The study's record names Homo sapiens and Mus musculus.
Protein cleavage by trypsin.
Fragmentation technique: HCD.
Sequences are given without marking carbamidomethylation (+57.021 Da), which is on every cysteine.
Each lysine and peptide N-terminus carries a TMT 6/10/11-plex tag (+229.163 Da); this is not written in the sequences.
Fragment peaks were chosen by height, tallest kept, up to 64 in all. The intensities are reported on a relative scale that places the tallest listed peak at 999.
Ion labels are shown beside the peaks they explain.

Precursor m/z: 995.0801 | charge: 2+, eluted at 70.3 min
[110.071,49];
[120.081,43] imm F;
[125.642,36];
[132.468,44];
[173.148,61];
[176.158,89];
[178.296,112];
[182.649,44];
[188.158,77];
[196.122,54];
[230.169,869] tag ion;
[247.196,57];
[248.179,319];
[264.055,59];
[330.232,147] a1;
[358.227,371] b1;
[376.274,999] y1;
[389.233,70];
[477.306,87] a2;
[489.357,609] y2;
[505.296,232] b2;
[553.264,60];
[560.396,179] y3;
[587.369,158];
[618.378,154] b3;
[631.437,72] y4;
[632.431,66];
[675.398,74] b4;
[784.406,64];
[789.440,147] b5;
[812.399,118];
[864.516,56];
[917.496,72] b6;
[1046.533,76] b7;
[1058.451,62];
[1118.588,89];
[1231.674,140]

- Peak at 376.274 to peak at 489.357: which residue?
  The gap is 113.083, which matches leucine or isoleucine (L/I), residue mass 113.084.

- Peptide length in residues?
  14 residues.

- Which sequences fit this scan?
  QFLGNQEAIQAAIK
How sure: near certain